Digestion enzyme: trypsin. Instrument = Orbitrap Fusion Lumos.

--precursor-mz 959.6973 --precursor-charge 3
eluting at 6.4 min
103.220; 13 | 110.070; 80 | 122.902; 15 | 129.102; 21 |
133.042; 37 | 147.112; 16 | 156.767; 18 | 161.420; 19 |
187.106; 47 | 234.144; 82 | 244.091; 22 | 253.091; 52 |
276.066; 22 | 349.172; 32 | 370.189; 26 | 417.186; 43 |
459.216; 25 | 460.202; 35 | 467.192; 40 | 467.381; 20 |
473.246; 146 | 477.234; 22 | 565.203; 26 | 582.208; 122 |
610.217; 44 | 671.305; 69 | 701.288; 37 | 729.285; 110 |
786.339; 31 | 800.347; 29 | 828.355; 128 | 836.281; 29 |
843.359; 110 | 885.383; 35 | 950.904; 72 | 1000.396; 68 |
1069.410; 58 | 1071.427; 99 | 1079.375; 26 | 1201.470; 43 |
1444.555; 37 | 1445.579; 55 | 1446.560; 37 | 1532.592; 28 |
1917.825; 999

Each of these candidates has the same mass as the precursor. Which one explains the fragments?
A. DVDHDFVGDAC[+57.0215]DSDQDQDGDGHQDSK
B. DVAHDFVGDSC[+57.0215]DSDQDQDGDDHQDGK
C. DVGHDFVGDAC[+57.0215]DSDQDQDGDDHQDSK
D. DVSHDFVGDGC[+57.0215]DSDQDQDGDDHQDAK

It's A: DVDHDFVGDAC[+57.0215]DSDQDQDGDGHQDSK.

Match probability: 99%
Ions assigned:
147.11: y1
234.14: y2
349.17: y3
477.23: y4
671.31: y6
786.34: y7
843.36: y8
1201.47: y11
1444.56: y13
467.19: b4
582.21: b5
729.29: b6
828.36: b7
885.38: b8
1000.40: b9
1071.43: b10
129.10: y1-H2O
459.22: y4-H2O
460.20: y4-NH3
1069.41: y10-NH3
187.11: a2
701.29: a6
244.09: internal DQ
253.09: internal DH
276.07: internal C[+57.0215]D
110.07: immonium H
133.04: immonium C(cam)